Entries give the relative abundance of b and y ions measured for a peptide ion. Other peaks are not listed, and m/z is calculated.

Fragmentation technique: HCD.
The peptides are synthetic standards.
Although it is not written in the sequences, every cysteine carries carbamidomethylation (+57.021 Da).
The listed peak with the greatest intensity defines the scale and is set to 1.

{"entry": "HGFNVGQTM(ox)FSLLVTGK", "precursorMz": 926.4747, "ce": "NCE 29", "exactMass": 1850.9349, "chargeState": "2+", "peak_list": {"147.113": [0.13, "y1+"],"195.088": [0.57, "b2+"],"204.134": [0.41, "y2+"],"305.182": [1.00, "y3+"],"342.156": [0.26, "b3+"],"404.250": [0.53, "y4+"],"456.199": [0.27, "b4+"],"494.719": [0.04, "b9++"],"517.334": [0.26, "y5+"],"555.267": [0.52, "b5+"],"568.253": [0.09, "b10++"],"611.769": [0.12, "b11++"],"612.289": [0.17, "b6+"],"630.419": [0.07, "y6+"],"668.311": [0.06, "b12++"],"717.451": [0.13, "y7+"],"724.853": [0.05, "b13++"],"740.347": [0.20, "b7+"],"774.387": [0.03, "b14++"],"824.911": [0.03, "b15++"],"841.395": [0.11, "b8+"],"864.519": [0.07, "y8+"],"988.431": [0.11, "b9+"],"1011.554": [0.05, "y9+"],"1112.602": [0.08, "y10+"],"1135.499": [0.09, "b10+"],"1222.531": [0.10, "b11+"],"1240.661": [0.06, "y11+"],"1297.682": [0.33, "y12+"],"1335.615": [0.18, "b12+"],"1396.750": [0.07, "y13+"],"1448.699": [0.21, "b13+"],"1510.793": [0.08, "y14+"],"1547.767": [0.18, "b14+"],"1648.815": [0.04, "b15+"],"1657.862": [0.08, "y15+"],"1714.883": [0.03, "y16+"]}}

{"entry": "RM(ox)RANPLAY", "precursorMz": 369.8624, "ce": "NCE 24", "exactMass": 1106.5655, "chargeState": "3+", "peak_list": {"182.081": [0.32, "y1+"],"253.118": [0.07, "y2+"],"323.166": [0.24, "b5++"],"371.693": [0.05, "b6++"],"428.235": [0.37, "b7++"],"463.753": [1.00, "b8++"]}}

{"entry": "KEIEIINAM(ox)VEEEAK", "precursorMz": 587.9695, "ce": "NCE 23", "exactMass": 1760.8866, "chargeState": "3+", "peak_list": {"147.113": [0.08, "y1+"],"218.150": [0.16, "y2+"],"258.145": [0.01, "b2+"],"303.142": [0.01, "y5++"],"347.193": [0.05, "y3+"],"352.677": [0.11, "y6++"],"363.723": [0.11, "b6++"],"371.229": [0.11, "b3+"],"420.745": [0.23, "b7++"],"426.194": [0.28, "y7++"],"456.263": [0.39, "b8++"],"461.713": [0.44, "y8++"],"476.235": [0.17, "y4+"],"500.271": [0.16, "b4+"],"518.734": [0.38, "y9++"],"529.781": [0.28, "b9++"],"575.276": [0.23, "y10++"],"579.315": [0.07, "b10++"],"605.278": [0.82, "y5+"],"613.356": [1.00, "b5+"],"631.818": [0.03, "y11++"],"643.837": [0.03, "b11++"],"696.340": [0.01, "y12++"],"704.346": [0.98, "y6+"],"726.440": [0.54, "b6+"],"752.882": [0.01, "y13++"],"772.879": [0.03, "b13++"],"808.398": [0.03, "b14++"],"840.483": [0.40, "b7+"],"851.382": [0.54, "y7+"],"911.520": [0.30, "b8+"],"922.419": [0.36, "y8+"],"1036.462": [0.34, "y9+"],"1058.555": [0.17, "b9+"],"1149.546": [0.01, "y10+"],"1157.623": [0.01, "b10+"]}}

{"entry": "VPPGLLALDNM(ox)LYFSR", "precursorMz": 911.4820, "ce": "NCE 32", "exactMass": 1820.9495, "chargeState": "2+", "peak_list": {"175.119": [0.14, "y1+"],"197.128": [0.34, "b2+"],"262.151": [0.06, "y2+"],"351.203": [0.05, "b4+"],"409.219": [0.19, "y3+"],"464.287": [0.10, "b5+"],"572.283": [0.08, "y4+"],"577.371": [0.08, "b6+"],"648.408": [0.09, "b7+"],"685.367": [0.05, "y5+"],"813.421": [0.15, "y14++"],"861.948": [1.00, "y15++"],"946.445": [0.12, "y7+"],"1061.472": [0.11, "y8+"],"1174.556": [0.16, "y9+"],"1245.593": [0.21, "y10+"],"1358.677": [0.11, "y11+"],"1471.761": [0.04, "y12+"],"1625.836": [0.36, "y14+"]}}

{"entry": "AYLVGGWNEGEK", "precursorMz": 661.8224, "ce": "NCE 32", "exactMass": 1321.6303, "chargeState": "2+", "peak_list": {"147.113": [0.02, "y1+"],"235.108": [0.79, "b2+"],"276.155": [0.01, "y2+"],"333.177": [0.09, "y3+"],"348.192": [0.42, "b3+"],"438.696": [0.01, "y8++"],"447.260": [0.02, "b4+"],"462.219": [0.07, "y4+"],"488.230": [0.02, "y9++"],"504.282": [0.01, "b5+"],"544.772": [0.01, "y10++"],"576.262": [0.10, "y5+"],"762.342": [0.07, "y6+"],"819.363": [0.16, "y7+"],"876.385": [1.00, "y8+"],"975.453": [0.54, "y9+"],"1088.537": [0.18, "y10+"],"1251.600": [0.01, "y11+"]}}